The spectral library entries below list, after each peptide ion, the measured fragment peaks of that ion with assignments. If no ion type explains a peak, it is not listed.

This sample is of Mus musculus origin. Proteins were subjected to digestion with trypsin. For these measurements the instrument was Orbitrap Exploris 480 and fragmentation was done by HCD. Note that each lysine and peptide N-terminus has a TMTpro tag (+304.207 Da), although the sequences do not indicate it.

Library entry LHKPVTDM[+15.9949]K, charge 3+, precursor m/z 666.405
946.550 = 100 y6-CH4SO
494.332 = 71 b3^2+
418.297 = 62 b1
645.071 = 56 prec-CH4SO^3+
555.356 = 55 b2
305.213 = 54 whole tag
534.355 = 44 y2-CH4SO
750.427 = 29 y4-CH4SO
527.362 = 26 a2
592.393 = 24 b5^2+
390.302 = 22 a1
700.430 = 22 b7^2+
987.656 = 21 b3
451.319 = 20 y1
1010.549 = 18 y6
Assignment confidence: confident, 99%

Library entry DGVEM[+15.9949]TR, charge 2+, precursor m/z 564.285
532.287 = 100 prec-CH4SO^2+
644.333 = 68 y6-CH4SO
175.118 = 31 y1
576.328 = 23 b3
705.370 = 18 b4
548.334 = 18 a3
259.139 = 17 y2-NH3
420.240 = 14 b1
305.214 = 12 whole tag
677.377 = 10 a4
158.092 = 10 y1-NH3
708.332 = 10 y6
359.202 = 8 y3-CH4SO
276.166 = 7 y2
477.261 = 7 b2
834.403 = 6 b5-H2O
788.406 = 5 b5-CH4SO
423.199 = 5 y3
Assignment confidence: confident, 99%

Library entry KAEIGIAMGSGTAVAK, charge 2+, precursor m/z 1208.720
451.318 = 100 y1
522.354 = 89 y2
937.596 = 67 b3
737.512 = 67 b1
1107.697 = 45 b5
1050.676 = 40 b4
1221.784 = 40 b6 13C
1220.779 = 38 b6
621.422 = 37 y3
305.213 = 37 whole tag
808.550 = 32 b2
1291.820 = 29 b7
994.580 = 27 y8
1367.766 = 26 y12 13C
1197.659 = 25 y10 13C
1423.870 = 23 b8 13C
692.460 = 21 y4
1196.655 = 21 y10
709.519 = 21 a1
1366.763 = 19 y12
1422.859 = 19 b8
850.528 = 17 y6
1125.615 = 15 y9
Assignment confidence: confident, 99%